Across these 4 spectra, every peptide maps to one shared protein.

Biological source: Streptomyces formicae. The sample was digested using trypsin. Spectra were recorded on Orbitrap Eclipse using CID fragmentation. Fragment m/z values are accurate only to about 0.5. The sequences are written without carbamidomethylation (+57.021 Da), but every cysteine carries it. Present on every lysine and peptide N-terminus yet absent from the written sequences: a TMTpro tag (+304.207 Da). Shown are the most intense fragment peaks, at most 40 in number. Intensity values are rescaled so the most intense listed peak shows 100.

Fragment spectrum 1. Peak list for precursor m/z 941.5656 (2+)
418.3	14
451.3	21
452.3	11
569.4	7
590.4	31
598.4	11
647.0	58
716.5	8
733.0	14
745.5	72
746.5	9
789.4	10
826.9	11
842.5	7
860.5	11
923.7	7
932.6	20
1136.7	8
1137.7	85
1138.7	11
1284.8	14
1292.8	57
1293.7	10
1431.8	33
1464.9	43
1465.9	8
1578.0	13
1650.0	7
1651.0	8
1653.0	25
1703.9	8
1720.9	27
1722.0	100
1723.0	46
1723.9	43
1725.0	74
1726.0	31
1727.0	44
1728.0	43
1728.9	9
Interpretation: IGDKDFFK - 99%
Assigned peaks:
m/z 1137.7: b5
m/z 745.5: y3
m/z 647.0: y5(2+)
m/z 1292.8: y5
m/z 1464.9: y7
m/z 1431.8: b7
m/z 590.4: b3
m/z 451.3: y1
m/z 932.6: prec-H2O(2+)
m/z 733.0: y7(2+)
m/z 1284.8: b6
m/z 418.3: b1
m/z 598.4: y2
m/z 1138.7: b5 iso1
m/z 860.5: y4
m/z 1293.7: y5 iso1
m/z 746.5: y3 iso1
m/z 1465.9: y7 iso1
m/z 716.5: b7(2+)
m/z 569.4: b5(2+)
m/z 842.5: y4-H2O

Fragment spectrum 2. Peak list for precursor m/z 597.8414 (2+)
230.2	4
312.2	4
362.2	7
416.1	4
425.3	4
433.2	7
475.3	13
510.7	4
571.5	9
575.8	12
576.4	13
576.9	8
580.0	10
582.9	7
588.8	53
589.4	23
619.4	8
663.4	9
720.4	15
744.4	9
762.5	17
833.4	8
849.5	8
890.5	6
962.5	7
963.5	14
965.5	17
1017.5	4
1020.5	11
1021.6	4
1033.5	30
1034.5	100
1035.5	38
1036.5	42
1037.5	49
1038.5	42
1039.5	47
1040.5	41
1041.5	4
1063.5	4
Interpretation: GLTSVSNGR - 99%
Assigned peaks:
m/z 588.8: prec-H2O(2+)
m/z 762.5: b5
m/z 720.4: y7
m/z 963.5: b7
m/z 576.4: b3
m/z 475.3: b2
m/z 1020.5: b8
m/z 744.4: b5-H2O
m/z 663.4: b4
m/z 849.5: b6
m/z 833.4: y8
m/z 619.4: y6
m/z 433.2: y4
m/z 362.2: b1
m/z 416.1: y4-NH3
m/z 1021.6: b8 iso1

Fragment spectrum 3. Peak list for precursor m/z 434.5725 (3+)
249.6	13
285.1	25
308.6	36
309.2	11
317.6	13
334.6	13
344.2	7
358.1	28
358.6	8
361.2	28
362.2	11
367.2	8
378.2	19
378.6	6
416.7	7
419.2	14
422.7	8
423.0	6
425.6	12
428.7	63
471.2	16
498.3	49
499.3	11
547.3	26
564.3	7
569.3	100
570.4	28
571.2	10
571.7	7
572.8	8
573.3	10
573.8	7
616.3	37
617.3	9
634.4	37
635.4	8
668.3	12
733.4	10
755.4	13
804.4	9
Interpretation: GGQSVAHWR - 99%
Assigned peaks:
m/z 569.3: y4
m/z 428.7: prec-H2O(3+)
m/z 498.3: y3
m/z 634.4: b4
m/z 616.3: b4-H2O
m/z 308.6: b4-H2O(2+)
m/z 361.2: y2
m/z 570.4: y4 iso1
m/z 547.3: b3
m/z 285.1: y4(2+)
m/z 378.2: y6(2+)
m/z 419.2: b2
m/z 755.4: y6
m/z 334.6: y5(2+)
m/z 317.6: b4(2+)
m/z 668.3: y5
m/z 499.3: y3 iso1
m/z 733.4: b5
m/z 804.4: b6
m/z 617.3: b4-H2O iso1
m/z 635.4: b4 iso1
m/z 367.2: b5(2+)
m/z 344.2: y2-NH3
m/z 564.3: b8(2+)

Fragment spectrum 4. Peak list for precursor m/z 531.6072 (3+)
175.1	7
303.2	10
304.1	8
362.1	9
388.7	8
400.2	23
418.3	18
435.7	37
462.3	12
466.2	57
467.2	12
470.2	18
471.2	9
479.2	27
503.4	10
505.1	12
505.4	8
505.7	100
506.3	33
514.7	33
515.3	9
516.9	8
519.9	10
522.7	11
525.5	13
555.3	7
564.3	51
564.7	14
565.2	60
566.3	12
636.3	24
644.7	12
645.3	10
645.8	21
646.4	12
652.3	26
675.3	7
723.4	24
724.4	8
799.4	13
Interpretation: DTMFASAVYQR - 99%
Assigned peaks:
m/z 505.7: b7-H2O(2+)
m/z 565.2: y4
m/z 466.2: y3
m/z 564.3: b8(2+)
m/z 435.7: b5(2+)
m/z 514.7: b7(2+)
m/z 479.2: b6(2+)
m/z 652.3: b3
m/z 636.3: y5
m/z 723.4: y6
m/z 645.8: b9(2+)
m/z 470.2: b6-H2O(2+)
m/z 799.4: b4
m/z 566.3: y4 iso1
m/z 467.2: y3 iso1
m/z 462.3: y8-H2O(2+)
m/z 303.2: y2
m/z 362.1: y6(2+)
m/z 388.7: y7-H2O(2+)
m/z 724.4: y6 iso1
m/z 555.3: b8-H2O(2+)
m/z 175.1: y1

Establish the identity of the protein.
Aminopeptidase N (KY5_5634, A0A291QGC1).

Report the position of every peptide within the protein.
GLTSVSNGR (191-199), GGQSVAHWR (207-215), DTMFASAVYQR (387-397), IGDKDFFK (409-416).

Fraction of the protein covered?
The protein has 466 residues and they cover 37 of them (8%).